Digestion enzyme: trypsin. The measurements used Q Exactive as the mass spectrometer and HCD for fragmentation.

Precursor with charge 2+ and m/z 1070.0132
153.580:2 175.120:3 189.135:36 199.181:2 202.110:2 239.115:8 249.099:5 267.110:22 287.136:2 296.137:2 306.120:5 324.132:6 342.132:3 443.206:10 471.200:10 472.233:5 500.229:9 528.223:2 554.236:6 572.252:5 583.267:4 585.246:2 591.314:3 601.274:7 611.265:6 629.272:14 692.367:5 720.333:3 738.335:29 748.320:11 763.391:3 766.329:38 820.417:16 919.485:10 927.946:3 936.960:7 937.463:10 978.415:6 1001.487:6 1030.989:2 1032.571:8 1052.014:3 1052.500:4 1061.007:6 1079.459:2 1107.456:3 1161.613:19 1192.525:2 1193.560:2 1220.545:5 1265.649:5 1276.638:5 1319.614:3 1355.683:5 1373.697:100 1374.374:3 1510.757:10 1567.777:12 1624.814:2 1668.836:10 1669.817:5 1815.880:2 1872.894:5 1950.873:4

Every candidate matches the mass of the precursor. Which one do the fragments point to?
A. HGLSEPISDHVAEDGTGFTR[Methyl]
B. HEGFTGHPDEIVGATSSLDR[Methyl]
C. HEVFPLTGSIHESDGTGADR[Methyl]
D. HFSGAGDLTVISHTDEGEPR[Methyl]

Answer B: HEGFTGHPDEIVGATSSLDR[Methyl].

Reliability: 0.85
What each peak is:
1373.70: y13
766.33: b7
189.14: y1
738.34: a7
267.11: b2
1161.61: y11
820.42: y8
629.27: b6
1567.78: y15
748.32: b7-18
919.49: y9
471.20: b4
937.46: y18(2+) iso1
443.21: a4
1668.84: y16
1510.76: y14
1032.57: y10
239.12: a2
936.96: y18(2+)
601.27: a6
1061.01: parent-18(2+)
554.24: b10(2+)
324.13: b3
978.42: b9
611.27: b6-18
1001.49: y19(2+)
692.37: y6
1872.89: y18
249.10: b2-18
1355.68: y13-18
1276.64: y12
572.25: b5
1220.55: b11
306.12: b3-18
1950.87: b19
1107.46: b10
591.31: y5
1319.61: b12
342.13: internal-PDE
763.39: y7
927.95: y18-18(2+)
287.14: y2-17
1815.88: y17
296.14: a3
1079.46: a10